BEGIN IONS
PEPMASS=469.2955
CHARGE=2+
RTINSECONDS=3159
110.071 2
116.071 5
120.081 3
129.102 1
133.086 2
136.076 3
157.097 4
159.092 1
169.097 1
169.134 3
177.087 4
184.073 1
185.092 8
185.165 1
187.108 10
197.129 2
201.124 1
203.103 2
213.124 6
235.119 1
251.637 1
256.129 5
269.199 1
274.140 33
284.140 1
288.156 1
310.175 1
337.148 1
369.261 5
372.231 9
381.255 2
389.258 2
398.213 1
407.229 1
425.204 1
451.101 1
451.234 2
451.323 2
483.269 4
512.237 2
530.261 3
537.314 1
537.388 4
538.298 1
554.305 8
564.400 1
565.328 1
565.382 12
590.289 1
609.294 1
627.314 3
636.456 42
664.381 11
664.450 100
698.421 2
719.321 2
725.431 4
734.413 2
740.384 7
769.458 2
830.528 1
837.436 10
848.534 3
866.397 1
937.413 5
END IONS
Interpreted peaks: 177.087 -> y2, 274.140 -> y3, 725.431 -> y7, 369.261 -> b3, 565.382 -> b5, 664.450 -> b6, 381.255 -> b7^2, 848.534 -> b8, 256.129 -> y3-H2O, 830.528 -> b8-H2O, 185.165 -> a2, 537.388 -> a5, 636.456 -> a6, 157.097 -> internal PS-CO, 169.134 -> internal PV-CO, 185.092 -> internal PS, 197.129 -> internal PV
Best candidate: LVRPVVPSA (secure)
PTMs: none
Monoisotopic mass: 936.5757 Da
Error: +0.8 ppm
Protein match: PDZ domain-containing protein 8 (PDZD8, Q8NEN9)
Species: Homo sapiens
Measured neutral mass: 936.576 Da

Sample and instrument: The biological source of the sample is Homo sapiens. Take into account that no protease digestion was applied to these peptides. Tandem mass spectra were obtained on Orbitrap Ascend.